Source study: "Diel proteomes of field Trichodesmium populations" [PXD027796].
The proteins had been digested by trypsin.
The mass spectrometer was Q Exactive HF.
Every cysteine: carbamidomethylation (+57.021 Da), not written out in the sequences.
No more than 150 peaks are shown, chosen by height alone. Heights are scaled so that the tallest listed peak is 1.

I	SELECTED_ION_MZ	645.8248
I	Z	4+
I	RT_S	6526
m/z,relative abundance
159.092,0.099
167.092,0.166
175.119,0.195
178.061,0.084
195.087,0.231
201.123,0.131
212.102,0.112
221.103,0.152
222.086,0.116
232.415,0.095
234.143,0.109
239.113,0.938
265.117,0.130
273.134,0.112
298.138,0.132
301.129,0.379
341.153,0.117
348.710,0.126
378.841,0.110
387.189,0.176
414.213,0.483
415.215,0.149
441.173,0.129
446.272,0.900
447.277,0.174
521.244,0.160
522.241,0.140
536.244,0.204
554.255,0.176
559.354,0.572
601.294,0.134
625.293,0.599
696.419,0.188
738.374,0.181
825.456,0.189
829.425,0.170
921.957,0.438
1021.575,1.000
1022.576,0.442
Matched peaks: 175.119: y1+ +R; 446.272: y4+ +ASL; 559.354: y5+ +I; 696.419: y6+ +H; 348.710: y6++; 825.456: y7+ +E; 1021.575: y9+ +PV; 921.957: y17++; 239.113: b2+ +TH; 441.173: b4+ +DS; 554.255: b5+ +I; 625.293: b6+ +A; 738.374: b7+ +L; 221.103: b2-H2O+; 536.244: b5-H2O+; 201.123: internal SI; 387.189: internal DSIA; 447.277: y4+ iso1; 1022.576: y9+ iso1
Best hit: THDSIALGEDGPTHQPVEHIASLR
Confidence: 90%
Runners-up: nothing close
Modified residues: none; Elemental formula: C110H174N34O38; Theoretical neutral mass: 2579.2728 Da; Bonds covered: 11 of 23; Neutral mass: 2579.270 Da